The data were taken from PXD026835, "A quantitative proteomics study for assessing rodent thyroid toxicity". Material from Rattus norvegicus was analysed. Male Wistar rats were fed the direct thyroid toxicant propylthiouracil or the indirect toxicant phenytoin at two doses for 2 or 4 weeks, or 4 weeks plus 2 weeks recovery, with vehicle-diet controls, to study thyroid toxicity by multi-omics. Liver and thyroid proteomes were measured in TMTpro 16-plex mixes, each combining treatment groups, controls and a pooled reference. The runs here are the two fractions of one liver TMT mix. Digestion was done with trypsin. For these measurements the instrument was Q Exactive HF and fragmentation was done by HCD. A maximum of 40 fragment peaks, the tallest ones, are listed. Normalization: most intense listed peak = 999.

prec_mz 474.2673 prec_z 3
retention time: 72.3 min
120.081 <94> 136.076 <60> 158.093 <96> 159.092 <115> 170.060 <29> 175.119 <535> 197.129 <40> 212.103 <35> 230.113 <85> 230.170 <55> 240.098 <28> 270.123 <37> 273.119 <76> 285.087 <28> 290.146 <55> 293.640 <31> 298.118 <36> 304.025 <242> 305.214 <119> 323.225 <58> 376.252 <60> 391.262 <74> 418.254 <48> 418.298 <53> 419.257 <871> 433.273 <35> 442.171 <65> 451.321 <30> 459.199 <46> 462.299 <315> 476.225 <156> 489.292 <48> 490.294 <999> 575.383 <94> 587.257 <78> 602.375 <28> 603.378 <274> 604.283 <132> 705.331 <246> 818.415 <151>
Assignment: [TMTpro]-NAILTQWDR (prob. 0.99)
Precursor mass error: +0.4 ppm; Cleavages seen: 8 of 8; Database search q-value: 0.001; Neutral mass: 1419.780 Da; Order taken from the database: none
Peak annotations:
y1-NH3: 158.093
imm W: 159.092
y1: 175.119
internal TQ-H2O: 212.103
internal TQ: 230.113
y2-NH3: 273.119
y2: 290.146
y4-H2O^2: 293.640
intact tag: 305.214
a1: 391.262
b1: 419.257
y3-NH3: 459.199
a2: 462.299
y3: 476.225
b2: 490.294
a3: 575.383
y4-NH3: 587.257
b3: 603.378
y4: 604.283
y5: 705.331
y6: 818.415